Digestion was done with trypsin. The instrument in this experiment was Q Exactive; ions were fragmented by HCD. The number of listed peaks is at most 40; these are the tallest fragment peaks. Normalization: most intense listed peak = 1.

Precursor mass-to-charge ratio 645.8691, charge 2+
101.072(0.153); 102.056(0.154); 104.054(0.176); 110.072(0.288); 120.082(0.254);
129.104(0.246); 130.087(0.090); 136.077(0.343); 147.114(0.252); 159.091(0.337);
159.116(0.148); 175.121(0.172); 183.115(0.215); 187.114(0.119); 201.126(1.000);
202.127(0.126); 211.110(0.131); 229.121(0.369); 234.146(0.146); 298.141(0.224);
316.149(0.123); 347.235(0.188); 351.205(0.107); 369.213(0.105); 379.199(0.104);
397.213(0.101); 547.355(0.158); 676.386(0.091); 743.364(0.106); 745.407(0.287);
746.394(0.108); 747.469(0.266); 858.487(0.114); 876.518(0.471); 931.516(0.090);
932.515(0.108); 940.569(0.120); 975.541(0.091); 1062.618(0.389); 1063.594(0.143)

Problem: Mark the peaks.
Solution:
* 147.114 = y1
* 234.146 = y2
* 347.235 = y3
* 547.355 = y5
* 747.469 = y7
* 876.518 = y8
* 1062.618 = y10
* 229.121 = b2
* 316.149 = b3
* 129.104 = y1-H2O
* 130.087 = y1-NH3
* 858.487 = y8-H2O
* 211.110 = b2-H2O
* 298.141 = b3-H2O
* 397.213 = b4-H2O
* 102.056 = a1
* 201.126 = a2
* 202.127 = a2 isotope

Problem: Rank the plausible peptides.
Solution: EVSVETVSILSK
Chance of being right: 99%
Could also be: nothing close

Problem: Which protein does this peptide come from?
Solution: A-kinase anchor protein 12 (AKAP12, Q02952), residues 1249 to 1260.

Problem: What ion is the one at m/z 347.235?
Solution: m/z 347.235 is y3: the last 3 residues (LSK), charge 1+.

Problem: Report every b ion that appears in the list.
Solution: b2 and b3.